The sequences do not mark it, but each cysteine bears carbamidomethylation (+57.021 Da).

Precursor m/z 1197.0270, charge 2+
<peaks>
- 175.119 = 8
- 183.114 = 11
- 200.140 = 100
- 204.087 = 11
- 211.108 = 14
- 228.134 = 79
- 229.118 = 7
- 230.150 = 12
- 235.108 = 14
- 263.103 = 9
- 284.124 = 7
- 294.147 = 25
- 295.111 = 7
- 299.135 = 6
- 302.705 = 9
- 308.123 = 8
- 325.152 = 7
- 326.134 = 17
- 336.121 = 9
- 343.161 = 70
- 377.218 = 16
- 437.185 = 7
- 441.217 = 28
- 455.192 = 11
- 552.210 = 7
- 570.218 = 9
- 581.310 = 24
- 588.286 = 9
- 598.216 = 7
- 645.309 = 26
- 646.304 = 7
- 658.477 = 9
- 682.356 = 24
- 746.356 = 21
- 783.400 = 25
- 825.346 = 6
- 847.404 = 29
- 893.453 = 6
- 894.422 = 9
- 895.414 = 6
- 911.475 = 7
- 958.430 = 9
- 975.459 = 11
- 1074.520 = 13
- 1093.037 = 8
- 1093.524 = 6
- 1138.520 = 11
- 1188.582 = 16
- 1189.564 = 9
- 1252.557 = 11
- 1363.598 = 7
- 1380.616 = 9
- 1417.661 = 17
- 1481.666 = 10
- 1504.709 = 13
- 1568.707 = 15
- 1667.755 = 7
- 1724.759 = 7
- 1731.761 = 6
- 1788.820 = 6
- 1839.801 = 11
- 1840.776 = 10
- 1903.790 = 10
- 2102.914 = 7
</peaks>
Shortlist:
* NIDFN[+0.9840]GYSTQNYQTTGFFM[+15.9949]K (98%)
Mods: deamidation on N5 and oxidation on M19
Formula: C107H149N25O36S
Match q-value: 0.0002
From protein: CUB_2 domain-containing protein (CELE_F54E2.1, Q9TXK1)
Position in protein: 237-256
Protein's organism: Caenorhabditis elegans
Precursor neutral mass: 2392.039 Da
Peak assignments: [(294.147, "y2"), (441.217, "y3"), (588.286, "y4"), (645.309, "y5"), (746.356, "y6"), (847.404, "y7"), (975.459, "y8"), (1138.520, "y9"), (1252.557, "y10"), (1380.616, "y11"), (1481.666, "y12"), (1568.707, "y13"), (1731.761, "y14"), (1903.790, "y16"), (228.134, "b2"), (343.161, "b3"), (825.346, "b7"), (230.150, "y2-CH4SO"), (377.218, "y3-CH4SO"), (581.310, "y5-CH4SO"), (682.356, "y6-CH4SO"), (783.400, "y7-CH4SO"), (958.430, "y8-NH3"), (1074.520, "y9-CH4SO"), (1363.598, "y11-NH3"), (1504.709, "y13-CH4SO"), (211.108, "b2-NH3"), (325.152, "b3-H2O"), (326.134, "b3-NH3"), (200.140, "a2"), (229.118, "int(ID)"), (235.108, "int(DF-CO)"), (263.103, "int(DF)"), (295.111, "int(FM[+15.9949])"), (308.123, "int(GYS)"), (336.121, "int(N[+0.9840]GY)")]

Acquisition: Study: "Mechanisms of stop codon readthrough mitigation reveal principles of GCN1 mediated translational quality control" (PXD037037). The study's record names Caenorhabditis elegans and Homo sapiens. Worm lysates were used for GFP-Trap or UV-crosslinked biotinylated-probe mRNA pull-down. Bound proteins were digested on-bead with the iST kit (trypsin) and measured label-free on a Q Exactive HF. enzyme=trypsin. Acquisition details: instrument Q Exactive HF, fragmentation HCD.